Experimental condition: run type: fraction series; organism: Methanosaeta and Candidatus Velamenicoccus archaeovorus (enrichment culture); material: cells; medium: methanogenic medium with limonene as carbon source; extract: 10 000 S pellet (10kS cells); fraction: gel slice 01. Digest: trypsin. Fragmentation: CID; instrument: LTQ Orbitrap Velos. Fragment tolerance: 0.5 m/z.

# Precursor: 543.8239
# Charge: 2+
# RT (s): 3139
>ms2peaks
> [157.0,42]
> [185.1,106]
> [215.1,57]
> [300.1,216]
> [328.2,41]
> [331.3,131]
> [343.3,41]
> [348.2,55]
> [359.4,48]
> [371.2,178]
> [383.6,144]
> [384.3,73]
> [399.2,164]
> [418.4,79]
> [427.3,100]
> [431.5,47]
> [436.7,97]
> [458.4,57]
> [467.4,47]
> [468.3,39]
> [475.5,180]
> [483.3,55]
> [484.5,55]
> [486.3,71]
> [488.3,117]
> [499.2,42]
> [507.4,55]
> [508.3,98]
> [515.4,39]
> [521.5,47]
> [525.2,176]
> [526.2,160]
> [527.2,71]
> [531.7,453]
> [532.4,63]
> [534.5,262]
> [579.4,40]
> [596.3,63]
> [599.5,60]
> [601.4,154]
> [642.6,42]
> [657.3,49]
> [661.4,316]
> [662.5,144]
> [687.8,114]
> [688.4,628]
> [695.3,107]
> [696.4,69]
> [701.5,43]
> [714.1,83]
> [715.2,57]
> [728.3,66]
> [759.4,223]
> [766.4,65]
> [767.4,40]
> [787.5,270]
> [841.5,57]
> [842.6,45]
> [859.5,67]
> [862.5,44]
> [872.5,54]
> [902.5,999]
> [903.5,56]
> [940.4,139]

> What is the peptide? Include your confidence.
ALDVSLEIVK [near certain, 99%]

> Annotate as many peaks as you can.
185.1 → b2
300.1 → b3
359.4 → y3
371.2 → a4
399.2 → b4
486.3 → b5
488.3 → y4
508.3 → y9++
599.5 → b6
601.4 → y5
688.4 → y6
728.3 → b7
787.5 → y7
841.5 → b8
902.5 → y8
903.5 → y8 13C
940.4 → b9

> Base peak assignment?
Ion y8 is the peak at m/z 902.5: the last 8 residues (DVSLEIVK), charge 1+.